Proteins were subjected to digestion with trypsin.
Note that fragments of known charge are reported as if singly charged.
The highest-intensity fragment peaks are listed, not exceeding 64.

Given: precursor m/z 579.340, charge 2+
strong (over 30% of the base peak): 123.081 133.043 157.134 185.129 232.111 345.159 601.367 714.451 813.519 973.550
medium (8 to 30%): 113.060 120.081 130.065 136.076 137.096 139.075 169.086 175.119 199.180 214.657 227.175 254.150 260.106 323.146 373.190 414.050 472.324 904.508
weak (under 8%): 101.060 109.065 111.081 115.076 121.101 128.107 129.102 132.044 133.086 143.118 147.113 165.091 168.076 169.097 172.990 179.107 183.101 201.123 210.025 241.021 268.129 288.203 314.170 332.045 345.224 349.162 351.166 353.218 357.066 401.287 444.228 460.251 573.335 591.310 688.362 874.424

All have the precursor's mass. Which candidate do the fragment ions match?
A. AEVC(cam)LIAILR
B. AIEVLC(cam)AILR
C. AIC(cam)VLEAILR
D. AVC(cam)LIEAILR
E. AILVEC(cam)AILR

Chosen: C (AIC(cam)VLEAILR).

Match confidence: very high
What each peak is:
133.04: imm C(cam)
157.13: a2
175.12: y1
185.13: b2
199.18: internal IL-CO
227.18: internal IL
232.11: internal C(cam)V-CO
260.11: internal C(cam)V
288.20: y2
314.17: internal LEA
345.16: b3
373.19: internal IC(cam)V
401.29: y3
444.23: b4
472.32: y4
601.37: y5
714.45: y6
813.52: y7
973.55: y8